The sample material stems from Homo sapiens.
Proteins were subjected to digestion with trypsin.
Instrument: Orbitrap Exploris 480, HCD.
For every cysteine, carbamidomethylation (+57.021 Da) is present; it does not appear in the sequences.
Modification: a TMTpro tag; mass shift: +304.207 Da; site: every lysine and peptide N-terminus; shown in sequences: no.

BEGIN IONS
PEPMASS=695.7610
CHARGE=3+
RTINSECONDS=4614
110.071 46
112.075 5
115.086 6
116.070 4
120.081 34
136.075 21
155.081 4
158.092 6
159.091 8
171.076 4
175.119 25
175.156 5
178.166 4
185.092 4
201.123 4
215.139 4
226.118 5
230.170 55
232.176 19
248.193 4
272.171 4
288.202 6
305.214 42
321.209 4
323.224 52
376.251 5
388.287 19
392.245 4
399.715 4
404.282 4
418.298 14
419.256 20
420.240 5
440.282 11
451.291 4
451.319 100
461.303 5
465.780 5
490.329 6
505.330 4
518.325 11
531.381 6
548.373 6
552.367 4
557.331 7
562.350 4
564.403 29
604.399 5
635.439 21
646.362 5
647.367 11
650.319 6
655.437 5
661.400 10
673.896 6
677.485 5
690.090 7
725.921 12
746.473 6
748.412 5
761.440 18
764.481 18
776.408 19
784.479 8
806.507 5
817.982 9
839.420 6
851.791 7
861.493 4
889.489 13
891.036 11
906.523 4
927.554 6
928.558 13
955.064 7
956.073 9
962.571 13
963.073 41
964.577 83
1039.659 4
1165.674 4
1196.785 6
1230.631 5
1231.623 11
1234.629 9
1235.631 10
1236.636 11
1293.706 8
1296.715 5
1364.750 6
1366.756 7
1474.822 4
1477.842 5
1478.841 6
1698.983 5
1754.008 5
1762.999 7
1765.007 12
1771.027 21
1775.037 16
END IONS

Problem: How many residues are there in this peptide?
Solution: Residues: 10.

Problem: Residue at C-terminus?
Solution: That is lysine (K).

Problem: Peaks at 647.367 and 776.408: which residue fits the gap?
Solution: The distance between the peaks is 129.041, which fits the residue mass of glutamate (E), 129.043.

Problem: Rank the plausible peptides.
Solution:
1) NVQ(deam)ELKEAIK, probability 99%

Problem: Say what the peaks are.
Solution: 451.319 -> y1, 564.403 -> y2, 635.439 -> y3, 764.481 -> y4, 1196.785 -> y5, 655.437 -> y6^2+, 784.479 -> y8^2+, 419.256 -> b1, 518.325 -> b2, 647.367 -> b3, 776.408 -> b4, 889.489 -> b5, 661.400 -> b6^2+, 725.921 -> b7^2+, 761.440 -> b8^2+, 817.982 -> b9^2+, 746.473 -> y4-H2O, 490.329 -> a2, 748.412 -> a4, 861.493 -> a5, 690.090 -> parent-NH3^3+, 305.214 -> whole tag